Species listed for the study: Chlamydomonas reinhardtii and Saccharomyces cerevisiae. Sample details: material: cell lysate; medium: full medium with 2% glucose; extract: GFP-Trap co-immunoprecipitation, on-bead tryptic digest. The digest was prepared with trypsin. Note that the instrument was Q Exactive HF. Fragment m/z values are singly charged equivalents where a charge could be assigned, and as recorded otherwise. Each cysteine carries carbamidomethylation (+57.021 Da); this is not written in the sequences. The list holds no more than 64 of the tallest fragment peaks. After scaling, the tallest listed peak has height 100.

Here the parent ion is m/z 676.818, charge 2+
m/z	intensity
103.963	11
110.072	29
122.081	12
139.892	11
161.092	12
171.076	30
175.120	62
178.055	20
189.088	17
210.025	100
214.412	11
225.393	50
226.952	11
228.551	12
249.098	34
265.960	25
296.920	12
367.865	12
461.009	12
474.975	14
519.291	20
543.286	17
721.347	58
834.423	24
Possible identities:
- STESNISDEKSR (confidence 90%)
Modified residues: none | Molecular formula: C52H89N17O25 | Share of listed intensity explained: 32% | Bonds covered: 4 of 11 | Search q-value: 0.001 | Species: Saccharomyces cerevisiae | Neutral mass: 1351.621 Da | Order taken from the database: S1-T2, E3-I6, S7-D8, E9-S11
Matched peaks: 161.09: a2 | 171.08: b2-H2O | 175.12: y1 | 189.09: b2 | 519.29: y4 | 721.35: y6